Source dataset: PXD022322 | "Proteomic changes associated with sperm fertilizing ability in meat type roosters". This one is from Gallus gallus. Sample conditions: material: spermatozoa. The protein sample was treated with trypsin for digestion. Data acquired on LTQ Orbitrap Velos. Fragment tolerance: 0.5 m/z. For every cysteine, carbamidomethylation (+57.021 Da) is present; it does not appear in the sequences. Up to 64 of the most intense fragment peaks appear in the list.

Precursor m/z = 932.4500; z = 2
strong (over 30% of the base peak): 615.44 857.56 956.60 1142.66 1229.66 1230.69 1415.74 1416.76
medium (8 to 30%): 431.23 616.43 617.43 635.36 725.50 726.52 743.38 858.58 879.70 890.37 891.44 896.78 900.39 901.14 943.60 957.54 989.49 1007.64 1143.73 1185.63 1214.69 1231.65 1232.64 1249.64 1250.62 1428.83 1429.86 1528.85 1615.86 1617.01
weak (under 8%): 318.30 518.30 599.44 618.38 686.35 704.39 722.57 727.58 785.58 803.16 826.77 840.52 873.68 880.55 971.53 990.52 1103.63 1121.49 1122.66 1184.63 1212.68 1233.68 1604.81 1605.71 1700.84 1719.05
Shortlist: {"TM(+15.99)SLWSWVNQPEELK": "very strong, 99%"}
Elemental formula: C84H126N20O26S | Monoisotopic mass: 1862.8873 Da | Precursor mass error: -1.0 ppm | Bonds covered: 11 of 14 | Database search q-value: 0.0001 | Precursor neutral mass: 1862.885 Da | Order taken from the database: T1-M2, L14-K15
Ion assignments:
- 318.30: b_3-H2O
- 431.23: b_4-H2O
- 518.30: y_4
- 615.44: y_5
- 616.43: y_5 iso1
- 635.36: b_5
- 704.39: b_6-H2O
- 722.57: b_6
- 725.50: y_6-H2O
- 726.52: y_6-NH3
- 727.58: y_6-NH3 iso1
- 743.38: y_6
- 840.52: y_7-NH3
- 857.56: y_7
- 858.58: y_7 iso1
- 890.37: b_7-H2O
- 891.44: b_7-H2O iso1
- 956.60: y_8
- 957.54: y_8 iso1
- 989.49: b_8-H2O
- 1007.64: b_8
- 1103.63: b_9-H2O
- 1121.49: b_9
- 1142.66: y_9
- 1143.73: y_9 iso1
- 1212.68: y_10-NH3
- 1229.66: y_10
- 1230.69: y_10 iso1
- 1232.64: b_10-NH3
- 1233.68: b_10-NH3 iso1
- 1249.64: b_10
- 1250.62: b_10 iso1
- 1415.74: y_11
- 1416.76: y_11 iso1
- 1528.85: y_12
- 1604.81: b_13
- 1615.86: y_13
- 1617.01: y_13 iso1
- 1700.84: b_14-NH3